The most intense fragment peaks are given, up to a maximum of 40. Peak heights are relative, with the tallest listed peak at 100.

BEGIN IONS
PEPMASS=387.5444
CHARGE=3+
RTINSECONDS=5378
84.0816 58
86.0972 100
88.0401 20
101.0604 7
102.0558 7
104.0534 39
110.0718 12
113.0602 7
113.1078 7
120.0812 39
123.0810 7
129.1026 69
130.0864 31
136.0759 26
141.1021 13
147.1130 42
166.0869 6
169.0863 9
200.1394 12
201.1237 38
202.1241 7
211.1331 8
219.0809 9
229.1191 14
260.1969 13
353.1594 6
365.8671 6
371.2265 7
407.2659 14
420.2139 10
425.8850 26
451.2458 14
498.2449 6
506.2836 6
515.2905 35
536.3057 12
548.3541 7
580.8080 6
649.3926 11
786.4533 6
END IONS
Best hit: MKDHLEFLK
Estimated probability: 99%
Competing matches: nothing close
Mods: none
Elemental formula: C53H85N13O14S
Precursor error: +4.6 ppm
Matched intensity: 69%
Backbone bonds with an ion: 8 of 8
From protein: 5'-3' exoribonuclease 1 (XRN1, P22147)
Location: 426-434
Cleavage: one end was not made by the enzyme
Peak annotations: 86.0972 [imm(L/I)], 129.1026 [y_1-H2O], 84.0816 [imm(K-NH3)], 147.1130 [y_1], 104.0534 [imm(M)], 120.0812 [imm(F)], 515.2905 [y_8^2+], 130.0864 [y_1-NH3], 88.0401 [imm(D)], 407.2659 [y_3], 451.2458 [y_7^2+], 260.1969 [y_2], 110.0718 [imm(H)], 536.3057 [y_4], 649.3926 [y_5], 102.0558 [imm(E)], 786.4533 [y_6], 506.2836 [y_8-H2O^2+], 580.8080 [parent^2+]

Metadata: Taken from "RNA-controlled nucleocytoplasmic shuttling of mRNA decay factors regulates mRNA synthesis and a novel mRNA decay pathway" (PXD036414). The sample was sourced from Saccharomyces cerevisiae. enzyme=trypsin. Acquisition details: instrument Q Exactive, fragmentation HCD.